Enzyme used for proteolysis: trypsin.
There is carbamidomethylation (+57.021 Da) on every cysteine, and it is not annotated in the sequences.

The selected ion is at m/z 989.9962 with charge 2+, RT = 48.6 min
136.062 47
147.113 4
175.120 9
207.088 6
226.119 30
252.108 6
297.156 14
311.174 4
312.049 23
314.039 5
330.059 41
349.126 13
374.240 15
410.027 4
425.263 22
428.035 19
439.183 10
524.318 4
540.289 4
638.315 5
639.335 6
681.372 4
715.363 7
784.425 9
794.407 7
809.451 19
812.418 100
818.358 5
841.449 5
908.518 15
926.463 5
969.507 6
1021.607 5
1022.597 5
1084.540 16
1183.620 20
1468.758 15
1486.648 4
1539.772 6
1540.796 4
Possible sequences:
* VDPQAGEVVDQSTLDHLR, 99%
Mods: none
Calculated monoisotopic mass: 1977.9756 Da
Share of listed intensity explained: 19%
Bond coverage: 9 of 17
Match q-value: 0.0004
Neutral mass: 1977.978 Da
Order taken from the database: V1-Q4, G6-V8, S12-L14, H16-L17
Ion assignments: 175.120 is y1+, 425.263 is y3+, 540.289 is y4+, 841.449 is y7+, 969.507 is y8+, 1084.540 is y9+, 1183.620 is y10+, 1468.758 is y13+, 1539.772 is y14+